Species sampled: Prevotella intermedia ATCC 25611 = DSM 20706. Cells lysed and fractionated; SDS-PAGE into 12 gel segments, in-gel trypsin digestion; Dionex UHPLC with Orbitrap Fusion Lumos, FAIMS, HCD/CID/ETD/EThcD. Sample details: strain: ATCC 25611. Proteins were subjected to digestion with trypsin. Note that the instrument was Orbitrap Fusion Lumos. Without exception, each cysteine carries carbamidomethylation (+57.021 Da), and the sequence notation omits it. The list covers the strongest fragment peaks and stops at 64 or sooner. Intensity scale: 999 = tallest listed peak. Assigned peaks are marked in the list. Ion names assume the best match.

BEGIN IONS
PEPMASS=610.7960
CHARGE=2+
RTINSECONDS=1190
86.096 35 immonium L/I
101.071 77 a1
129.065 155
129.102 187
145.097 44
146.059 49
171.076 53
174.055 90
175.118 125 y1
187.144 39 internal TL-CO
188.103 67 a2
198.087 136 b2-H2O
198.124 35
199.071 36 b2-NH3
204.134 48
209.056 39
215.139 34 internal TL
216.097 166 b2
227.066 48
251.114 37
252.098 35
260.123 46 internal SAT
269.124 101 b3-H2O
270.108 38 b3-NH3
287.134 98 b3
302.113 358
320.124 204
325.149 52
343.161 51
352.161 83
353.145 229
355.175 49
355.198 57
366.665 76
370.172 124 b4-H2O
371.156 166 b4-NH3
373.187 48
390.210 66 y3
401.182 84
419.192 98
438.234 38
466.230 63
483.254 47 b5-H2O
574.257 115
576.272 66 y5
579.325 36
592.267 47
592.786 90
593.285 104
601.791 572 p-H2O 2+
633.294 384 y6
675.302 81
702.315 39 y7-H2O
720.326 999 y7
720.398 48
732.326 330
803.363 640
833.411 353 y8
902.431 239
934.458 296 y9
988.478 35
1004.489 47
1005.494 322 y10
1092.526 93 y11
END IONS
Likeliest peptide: QSATLSGGESQR, 99%
Mods: none | Molecular formula: C47H81N17O21 | Precursor error: -1.5 ppm | Backbone bonds with an ion: 9 of 11 | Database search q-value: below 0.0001 | Order not fixed by the main ion series: G8-E9, S10-Q11